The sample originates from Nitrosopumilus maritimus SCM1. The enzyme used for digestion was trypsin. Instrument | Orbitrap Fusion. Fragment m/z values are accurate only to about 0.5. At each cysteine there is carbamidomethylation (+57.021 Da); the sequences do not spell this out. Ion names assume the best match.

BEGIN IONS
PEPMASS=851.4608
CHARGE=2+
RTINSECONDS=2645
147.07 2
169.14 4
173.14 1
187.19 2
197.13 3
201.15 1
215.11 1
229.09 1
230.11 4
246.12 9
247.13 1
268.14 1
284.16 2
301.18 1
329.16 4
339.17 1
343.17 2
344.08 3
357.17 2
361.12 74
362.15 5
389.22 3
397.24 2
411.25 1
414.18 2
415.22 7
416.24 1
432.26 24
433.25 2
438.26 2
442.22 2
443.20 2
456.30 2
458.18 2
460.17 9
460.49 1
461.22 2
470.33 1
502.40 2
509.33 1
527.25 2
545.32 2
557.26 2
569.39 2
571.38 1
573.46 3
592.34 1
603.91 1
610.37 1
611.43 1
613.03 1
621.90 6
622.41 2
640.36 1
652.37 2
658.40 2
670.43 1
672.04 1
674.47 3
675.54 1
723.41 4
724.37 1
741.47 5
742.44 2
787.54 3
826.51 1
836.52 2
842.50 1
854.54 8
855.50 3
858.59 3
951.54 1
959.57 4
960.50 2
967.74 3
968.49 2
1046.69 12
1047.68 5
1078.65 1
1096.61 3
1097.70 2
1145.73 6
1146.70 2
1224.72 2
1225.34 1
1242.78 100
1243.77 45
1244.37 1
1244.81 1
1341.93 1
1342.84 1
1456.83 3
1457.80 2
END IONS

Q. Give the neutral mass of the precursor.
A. 1700.907 Da, the result of (m/z minus 1.00728) times 2.

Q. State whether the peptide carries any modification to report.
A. No reportable modification.

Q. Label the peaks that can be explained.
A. 389.22 is y3 +IEK, 674.47 is y6 +TAI, 787.54 is y7 +L, 858.59 is y8 +A, 959.57 is y9 +T, 1046.69 is y10 +S, 1145.73 is y11 +V, 1242.78 is y12 +P, 621.90 is y12 2+, 1456.83 is y14 +DV, 246.12 is b2 +MN, 361.12 is b3 +D, 460.17 is b4 +V, 1224.72 is y12-H2O, 344.08 is b3-NH3, 442.22 is b4-H2O, 443.20 is b4-NH3, 432.26 is a4, 362.15 is b3 M+1, 675.54 is y6 M+1, 960.50 is y9 M+1, 1047.68 is y10 M+1, 1146.70 is y11 M+1, 1243.77 is y12 M+1, 1457.80 is y14 M+1

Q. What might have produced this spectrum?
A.
- MNDVPVSTALTAIIEK (99%)

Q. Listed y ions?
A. y3, y6, y7, y8, y9, y10, y11, y12 and y14.

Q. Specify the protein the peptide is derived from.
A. Coenzyme Q-binding protein COQ10 START domain-containing protein (Nmar_0188, A9A1W3), residues 175 to 190.

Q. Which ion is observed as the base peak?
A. The peak at m/z 1242.78 is assigned to y12, which represents the last 12 residues (PVSTALTAIIEK), charge 1+.

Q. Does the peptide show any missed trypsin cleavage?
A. No.